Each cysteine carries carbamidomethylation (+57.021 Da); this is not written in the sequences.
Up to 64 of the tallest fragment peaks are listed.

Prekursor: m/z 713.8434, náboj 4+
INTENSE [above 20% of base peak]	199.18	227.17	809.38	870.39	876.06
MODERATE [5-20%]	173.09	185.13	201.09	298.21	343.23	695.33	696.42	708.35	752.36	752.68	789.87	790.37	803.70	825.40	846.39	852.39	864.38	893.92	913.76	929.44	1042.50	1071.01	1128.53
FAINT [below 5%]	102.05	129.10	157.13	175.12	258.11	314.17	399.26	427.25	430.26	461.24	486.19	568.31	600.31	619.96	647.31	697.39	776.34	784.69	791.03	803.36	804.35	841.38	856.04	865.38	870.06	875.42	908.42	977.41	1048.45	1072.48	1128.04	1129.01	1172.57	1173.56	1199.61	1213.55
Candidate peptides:
  LLAEGNNGPEAHAYSRPAEVEGEATNR (firm)
Mods: none | Elemental formula: C119H186N38O44 | Precursor error: -1.4 ppm | Intensity explained: 78% | Neutral mass: 2851.344 Da | Order not shown by the fragments: P9-E10, S15-R16, P17-E19, G22-E23, A24-N26
Peaks accounted for: {"102.05": "imm(E)", "157.13": "int(LA-CO)", "173.09": "int(AT)", "175.12": "y1", "185.13": "int(LA)", "199.18": "a2", "201.09": "int(AE)", "227.17": "b2", "258.11": "int(AEG)", "298.21": "b3", "314.17": "int(LAE)", "399.26": "a4", "427.25": "b4", "461.24": "y4", "619.96": "y17³⁺", "647.31": "y6", "695.33": "y19³⁺", "708.35": "y13²⁺", "752.36": "y21³⁺", "776.34": "y7", "789.87": "y14²⁺", "790.37": "y22³⁺", "809.38": "y23³⁺", "825.40": "y15²⁺", "852.39": "y24³⁺", "875.42": "y8", "876.06": "y25³⁺", "893.92": "y16²⁺", "913.76": "y26³⁺", "929.44": "y17²⁺", "1042.50": "y19²⁺", "1071.01": "y20²⁺", "1128.04": "y21²⁺", "1172.57": "y11", "1213.55": "y23²⁺"}

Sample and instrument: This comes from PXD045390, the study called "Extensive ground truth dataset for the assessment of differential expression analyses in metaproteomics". Protease: trypsin. Spectra were acquired by HCD fragmentation; the instrument was Orbitrap Exploris 480.